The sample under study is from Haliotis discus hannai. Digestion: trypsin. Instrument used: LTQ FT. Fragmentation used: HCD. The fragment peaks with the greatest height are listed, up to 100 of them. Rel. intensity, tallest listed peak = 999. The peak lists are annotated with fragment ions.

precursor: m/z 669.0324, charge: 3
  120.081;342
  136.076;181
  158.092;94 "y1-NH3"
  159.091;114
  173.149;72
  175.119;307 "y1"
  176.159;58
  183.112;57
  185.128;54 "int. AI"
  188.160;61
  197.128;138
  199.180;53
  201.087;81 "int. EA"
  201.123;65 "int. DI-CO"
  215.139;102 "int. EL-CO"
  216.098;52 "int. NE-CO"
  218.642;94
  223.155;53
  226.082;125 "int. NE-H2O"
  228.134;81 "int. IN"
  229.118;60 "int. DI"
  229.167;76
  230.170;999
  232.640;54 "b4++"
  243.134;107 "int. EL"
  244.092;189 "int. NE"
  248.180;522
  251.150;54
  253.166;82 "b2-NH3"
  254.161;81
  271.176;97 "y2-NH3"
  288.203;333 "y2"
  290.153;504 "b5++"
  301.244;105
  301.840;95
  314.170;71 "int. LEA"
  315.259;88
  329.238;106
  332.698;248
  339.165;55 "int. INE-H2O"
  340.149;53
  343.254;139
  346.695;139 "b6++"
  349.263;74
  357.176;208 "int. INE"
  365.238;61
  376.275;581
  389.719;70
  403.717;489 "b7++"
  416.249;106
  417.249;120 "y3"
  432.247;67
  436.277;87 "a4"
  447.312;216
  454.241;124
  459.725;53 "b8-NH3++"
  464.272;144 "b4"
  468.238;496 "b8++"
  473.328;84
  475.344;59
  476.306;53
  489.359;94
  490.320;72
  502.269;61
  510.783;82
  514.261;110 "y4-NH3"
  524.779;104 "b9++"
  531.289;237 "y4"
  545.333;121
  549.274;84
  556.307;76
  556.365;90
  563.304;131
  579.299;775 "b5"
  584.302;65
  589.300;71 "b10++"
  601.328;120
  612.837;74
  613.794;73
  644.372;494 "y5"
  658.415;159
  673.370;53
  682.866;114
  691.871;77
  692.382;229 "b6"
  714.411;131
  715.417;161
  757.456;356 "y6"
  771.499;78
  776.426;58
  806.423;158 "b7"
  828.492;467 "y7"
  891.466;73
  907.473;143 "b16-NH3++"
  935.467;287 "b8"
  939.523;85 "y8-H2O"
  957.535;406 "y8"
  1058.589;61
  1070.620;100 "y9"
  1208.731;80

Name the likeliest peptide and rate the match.
IRGHDINELEAIINELR
Estimated probability: 0.99
Also possible: nothing close

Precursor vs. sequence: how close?
The theoretical value, m/z 669.0324, yields a relative error of +0.1 ppm.

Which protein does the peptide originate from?
Hemocyanin type 1 (A0A7R6RYX0), residues 3202 to 3218.

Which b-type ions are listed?
b4, b5, b6, b7, b8, b9 and b10.